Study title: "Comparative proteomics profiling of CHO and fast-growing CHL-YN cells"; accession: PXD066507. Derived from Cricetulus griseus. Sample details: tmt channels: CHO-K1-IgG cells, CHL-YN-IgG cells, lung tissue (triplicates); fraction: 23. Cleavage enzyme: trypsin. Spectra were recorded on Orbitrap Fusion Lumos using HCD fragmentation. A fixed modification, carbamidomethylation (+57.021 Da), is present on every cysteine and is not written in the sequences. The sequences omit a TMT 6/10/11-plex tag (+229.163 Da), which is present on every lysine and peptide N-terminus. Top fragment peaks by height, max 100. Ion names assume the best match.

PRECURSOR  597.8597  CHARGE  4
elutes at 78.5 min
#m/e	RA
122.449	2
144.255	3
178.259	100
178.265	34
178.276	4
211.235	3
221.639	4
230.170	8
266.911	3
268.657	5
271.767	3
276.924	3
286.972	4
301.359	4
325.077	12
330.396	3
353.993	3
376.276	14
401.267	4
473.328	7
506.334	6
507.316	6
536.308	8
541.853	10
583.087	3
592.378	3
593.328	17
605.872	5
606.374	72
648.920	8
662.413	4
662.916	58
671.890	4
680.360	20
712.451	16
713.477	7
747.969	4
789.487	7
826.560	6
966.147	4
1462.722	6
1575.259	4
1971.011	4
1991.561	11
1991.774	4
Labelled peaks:
- 376.276: y1
- 536.308: y2
- 268.657: y2^2
- 593.328: y3
- 680.360: y4
- 401.267: b3^2
- 506.334: b5^2
- 541.853: b6^2
- 606.374: b7^2
- 662.916: b8^2
- 712.451: b9^2
- 747.969: b10^2
- 789.487: b11-18^2
- 230.170: whole tag
Candidate: DVKPIAELVATLSGCK (0.99)
Modified residues: only the fixed ones; Formula: C98[13C]12H189N22[15N]3O30S; Monoisotopic mass: 2387.4067 Da; Matched intensity: 48%; Backbone bonds with an ion: 11 of 15; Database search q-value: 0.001; Precursor neutral mass: 2387.410 Da